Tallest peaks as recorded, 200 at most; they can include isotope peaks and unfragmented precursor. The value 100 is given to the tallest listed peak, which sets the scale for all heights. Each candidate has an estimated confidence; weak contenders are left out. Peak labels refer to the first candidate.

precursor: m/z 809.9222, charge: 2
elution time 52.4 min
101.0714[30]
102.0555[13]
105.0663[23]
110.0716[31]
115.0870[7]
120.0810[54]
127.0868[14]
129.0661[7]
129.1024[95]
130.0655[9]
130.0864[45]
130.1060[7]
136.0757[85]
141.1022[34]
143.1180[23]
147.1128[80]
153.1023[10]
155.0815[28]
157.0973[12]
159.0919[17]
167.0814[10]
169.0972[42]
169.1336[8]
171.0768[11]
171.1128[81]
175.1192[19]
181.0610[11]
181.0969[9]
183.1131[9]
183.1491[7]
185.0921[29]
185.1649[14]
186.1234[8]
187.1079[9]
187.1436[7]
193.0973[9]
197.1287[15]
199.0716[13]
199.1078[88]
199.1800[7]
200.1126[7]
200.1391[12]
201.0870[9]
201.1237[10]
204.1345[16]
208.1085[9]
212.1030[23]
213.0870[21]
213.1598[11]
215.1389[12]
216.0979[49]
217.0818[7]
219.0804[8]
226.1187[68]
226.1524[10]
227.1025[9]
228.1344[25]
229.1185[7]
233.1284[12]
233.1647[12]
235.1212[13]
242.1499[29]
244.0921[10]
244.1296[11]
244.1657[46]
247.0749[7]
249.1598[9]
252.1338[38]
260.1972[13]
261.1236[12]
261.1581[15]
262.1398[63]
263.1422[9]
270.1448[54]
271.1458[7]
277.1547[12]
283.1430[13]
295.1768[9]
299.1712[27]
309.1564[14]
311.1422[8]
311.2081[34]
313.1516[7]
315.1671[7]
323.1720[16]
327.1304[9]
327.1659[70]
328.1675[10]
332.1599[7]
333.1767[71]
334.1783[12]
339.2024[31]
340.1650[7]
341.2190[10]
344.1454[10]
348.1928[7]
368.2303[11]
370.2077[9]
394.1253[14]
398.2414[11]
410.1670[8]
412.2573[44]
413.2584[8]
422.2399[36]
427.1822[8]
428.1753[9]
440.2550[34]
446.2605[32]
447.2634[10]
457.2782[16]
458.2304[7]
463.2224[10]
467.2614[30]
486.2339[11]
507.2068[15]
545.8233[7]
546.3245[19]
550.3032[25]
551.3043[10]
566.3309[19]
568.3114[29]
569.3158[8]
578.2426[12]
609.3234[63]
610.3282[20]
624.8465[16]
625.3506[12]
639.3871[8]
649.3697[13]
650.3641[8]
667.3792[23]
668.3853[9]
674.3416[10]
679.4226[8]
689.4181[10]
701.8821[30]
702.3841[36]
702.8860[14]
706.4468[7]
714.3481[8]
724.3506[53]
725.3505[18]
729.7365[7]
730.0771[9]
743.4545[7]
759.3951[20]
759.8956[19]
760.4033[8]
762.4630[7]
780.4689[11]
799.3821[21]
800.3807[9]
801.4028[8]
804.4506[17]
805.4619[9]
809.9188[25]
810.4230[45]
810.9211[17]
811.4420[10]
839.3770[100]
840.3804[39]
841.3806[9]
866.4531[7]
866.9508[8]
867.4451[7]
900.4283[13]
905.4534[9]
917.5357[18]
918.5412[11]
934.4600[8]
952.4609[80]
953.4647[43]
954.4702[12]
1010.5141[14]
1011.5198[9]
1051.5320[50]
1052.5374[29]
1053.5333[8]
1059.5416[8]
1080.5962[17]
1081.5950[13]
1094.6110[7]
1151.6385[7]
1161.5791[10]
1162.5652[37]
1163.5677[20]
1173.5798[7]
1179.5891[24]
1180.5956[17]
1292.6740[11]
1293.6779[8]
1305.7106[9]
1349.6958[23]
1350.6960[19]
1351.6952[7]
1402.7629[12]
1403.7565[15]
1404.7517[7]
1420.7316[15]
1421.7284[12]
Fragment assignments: 147.11 -> y1 +K; 262.14 -> y2 +D; 333.18 -> y3 +A; 446.26 -> y4 +L; 609.32 -> y5 +Y; 724.35 -> y6 +D; 839.38 -> y7 +N(deam); 952.46 -> y8 +L; 1051.53 -> y9 +V; 1179.59 -> y10 +Q; 1292.67 -> y11 +L; 1349.70 -> y12 +G; 1420.73 -> y13 +A; 759.40 -> y14++ +P; 199.11 -> b2 +TP; 270.14 -> b3 +A; 327.17 -> b4 +G; 440.26 -> b5 +L; 568.31 -> b6 +Q; 667.38 -> b7 +V; 780.47 -> b8 +L; 1010.51 -> b10 +N(deam)D; 1173.58 -> b11 +Y; 129.10 -> y1-H2O; 130.09 -> y1-NH3; 244.13 -> y2-H2O; 315.17 -> y3-H2O; 934.46 -> y8-H2O; 1161.58 -> y10-H2O; 1162.57 -> y10-NH3; 181.10 -> b2-H2O; 252.13 -> b3-H2O; 309.16 -> b4-H2O; 422.24 -> b5-H2O; 550.30 -> b6-H2O; 649.37 -> b7-H2O; 171.11 -> a2; 242.15 -> a3; 299.17 -> a4; 412.26 -> a5; 639.39 -> a7; 801.40 -> parent-NH3++; 809.92 -> parent++; 129.07 -> int(AG); 141.10 -> int(PA-CO); 169.10 -> int(PA); 185.16 -> int(VL-CO); 200.14 -> int(QV-CO); 201.12 -> int(LN(deam)-CO); 213.16 -> int(VL); 226.12 -> int(PAG); 228.13 -> int(QV); 229.12 -> int(LN(deam)); 249.16 -> int(YL-CO); 277.15 -> int(YL); 339.20 -> int(PAGL); 341.22 -> int(LQV); 344.15 -> int(LN(deam)D); 348.19 -> int(YLA); 370.21 -> int(AGLQ); 394.13 -> int(N(deam)DY); 398.24 -> int(GLQV); 463.22 -> int(DYLA); 467.26 -> int(PAGLQ); 507.21 -> int(LN(deam)DY); 566.33 -> int(PAGLQV); 101.07 -> immonium Q; 136.08 -> immonium Y; 130.11 -> y1-H2O M+1; 200.11 -> b2 M+1; 263.14 -> y2 M+1; 271.15 -> b3 M+1; 328.17 -> b4 M+1; 334.18 -> y3 M+1; 413.26 -> a5 M+1; 447.26 -> y4 M+1; 551.30 -> b6-H2O M+1; 569.32 -> b6 M+1; 610.33 -> y5 M+1; 668.39 -> b7 M+1; 725.35 -> y6 M+1; 759.90 -> y14++ M+1; 760.40 -> y14++ M+2; 810.42 -> parent++ M+1; 810.92 -> parent++ M+2; 840.38 -> y7 M+1; 841.38 -> y7 M+2; 953.46 -> y8 M+1; 954.47 -> y8 M+2; 1011.52 -> b10 M+1; 1052.54 -> y9 M+1; 1053.53 -> y9 M+2; 1163.57 -> y10-NH3 M+1; 1180.60 -> y10 M+1; 1293.68 -> y11 M+1; 1350.70 -> y12 M+1; 1351.70 -> y12 M+2; 1421.73 -> y13 M+1
Call: TPAGLQVLN(deam)DYLADK
Assignment confidence: 0.99
Not ruled out: none found
Modified residues: deamidation on N9
Chemical formula: C72H115N17O25
Mass error: +3.0 ppm
Matched intensity: 65%
Cleavages seen: 14 of 14
Observed mass: 1617.830 Da
Residues the ladder does not order: none

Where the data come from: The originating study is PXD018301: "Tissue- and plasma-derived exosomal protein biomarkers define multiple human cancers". Organisms in this study: Homo sapiens and Mus musculus. Recorded for this sample: strain: 4T1 (breast cancer cell line); material: exosomes from cell culture supernatant; extract: sequential ultracentrifugation, tryptic digest. The peptides result from digestion with trypsin. The peptide ions were fragmented by HCD.